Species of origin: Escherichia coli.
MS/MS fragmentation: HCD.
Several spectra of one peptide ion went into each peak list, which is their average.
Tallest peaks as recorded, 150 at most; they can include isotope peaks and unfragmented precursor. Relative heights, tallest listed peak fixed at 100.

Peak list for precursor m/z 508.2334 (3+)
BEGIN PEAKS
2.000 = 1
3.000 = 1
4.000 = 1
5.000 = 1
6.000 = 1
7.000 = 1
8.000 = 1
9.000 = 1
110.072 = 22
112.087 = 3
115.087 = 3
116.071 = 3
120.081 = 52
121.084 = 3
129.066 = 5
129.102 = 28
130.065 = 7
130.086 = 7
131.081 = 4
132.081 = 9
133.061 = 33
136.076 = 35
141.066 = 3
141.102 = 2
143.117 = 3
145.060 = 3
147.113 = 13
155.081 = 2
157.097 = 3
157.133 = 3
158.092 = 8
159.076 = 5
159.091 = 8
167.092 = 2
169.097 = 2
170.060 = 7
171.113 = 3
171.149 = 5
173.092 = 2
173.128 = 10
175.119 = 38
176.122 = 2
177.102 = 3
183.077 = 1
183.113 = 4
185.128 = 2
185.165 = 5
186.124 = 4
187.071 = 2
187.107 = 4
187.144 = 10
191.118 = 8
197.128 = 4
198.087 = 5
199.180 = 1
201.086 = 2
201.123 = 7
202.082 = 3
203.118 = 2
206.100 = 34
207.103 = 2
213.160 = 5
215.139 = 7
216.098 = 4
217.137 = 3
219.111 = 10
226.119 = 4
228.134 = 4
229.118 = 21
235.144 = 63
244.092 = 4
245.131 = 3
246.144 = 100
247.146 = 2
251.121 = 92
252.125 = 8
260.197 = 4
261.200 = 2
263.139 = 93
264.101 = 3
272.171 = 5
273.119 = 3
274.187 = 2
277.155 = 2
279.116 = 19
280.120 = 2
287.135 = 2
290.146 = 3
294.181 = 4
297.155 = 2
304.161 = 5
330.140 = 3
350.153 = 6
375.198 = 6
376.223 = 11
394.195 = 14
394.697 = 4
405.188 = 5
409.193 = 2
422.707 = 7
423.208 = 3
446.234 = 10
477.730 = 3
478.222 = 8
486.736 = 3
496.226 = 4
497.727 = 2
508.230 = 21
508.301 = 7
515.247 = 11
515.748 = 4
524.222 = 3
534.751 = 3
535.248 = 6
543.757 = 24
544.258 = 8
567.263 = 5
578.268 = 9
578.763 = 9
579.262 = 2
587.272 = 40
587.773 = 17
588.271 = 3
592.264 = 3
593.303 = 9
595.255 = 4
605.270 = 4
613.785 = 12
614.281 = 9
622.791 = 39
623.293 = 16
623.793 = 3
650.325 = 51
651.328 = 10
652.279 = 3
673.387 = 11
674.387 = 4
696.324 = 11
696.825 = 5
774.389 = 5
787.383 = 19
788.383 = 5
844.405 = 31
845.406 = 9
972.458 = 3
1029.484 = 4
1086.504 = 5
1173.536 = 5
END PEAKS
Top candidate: MFASGGQGHGFAAER - confident
Modifications: none
Formula: C65H95N21O20S
Theoretical neutral mass: 1521.6783 Da
Matched intensity: 53%
Bonds covered: 14 of 14
Protein match: Inner membrane protein YeeR (yeeR, P76361)
Residues: 402-416
Protein's organism: Escherichia coli
Order taken from the database: none
Matched peaks: y1 at 175.119, y2 at 304.161, y3 at 375.198, y4 at 446.234, y5 at 593.303, y5 2+ at 297.155, y6 at 650.325, y7 at 787.383, y7 2+ at 394.195, y8 at 844.405, y8 2+ at 422.707, y9 at 972.458, y9 2+ at 486.736, y10 at 1029.484, y10 2+ at 515.247, y11 at 1086.504, y11 2+ at 543.757, y12 at 1173.536, y12 2+ at 587.272, y13 2+ at 622.791, y14 2+ at 696.324, b2 at 279.116, b3 at 350.153, y1-NH3 at 158.092, y2-NH3 at 287.135, y9-H2O 2+ at 477.730, y9-NH3 2+ at 478.222, y11-H2O 2+ at 534.751, y11-NH3 2+ at 535.248, y12-H2O 2+ at 578.268, y12-NH3 2+ at 578.763, y13-H2O 2+ at 613.785, a2 at 251.121, parent 3+ at 508.230, int. AS-CO at 131.081, int. AS-H2O at 141.066, int. SG at 145.060, int. AS at 159.076, int. AE-CO at 173.092, int. AE-H2O at 183.077, int. FA-CO at 191.118, int. ASG-H2O at 198.087, int. AE at 201.086, int. SGG at 202.082, int. ASG at 216.098, int. FA at 219.111, int. ASGG at 273.119, int. FAA at 290.146, int. SGGQ at 330.140, immonium H at 110.072, immonium R-NH3 at 112.087, immonium F at 120.081, immonium F iso1 at 121.084, y1 iso1 at 176.122, a2 iso1 at 252.125, b2 iso1 at 280.120, y7 2+ iso1 at 394.697, y8 2+ iso1 at 423.208, y10 2+ iso1 at 515.748, y11 2+ iso1 at 544.258, y12-NH3 2+ iso1 at 579.262, y12 2+ iso1 at 587.773, y12 2+ iso2 at 588.271, y13-H2O 2+ iso1 at 614.281, y13 2+ iso1 at 623.293, y13 2+ iso2 at 623.793, y6 iso1 at 651.328, y14 2+ iso1 at 696.825, y7 iso1 at 788.383, y8 iso1 at 845.406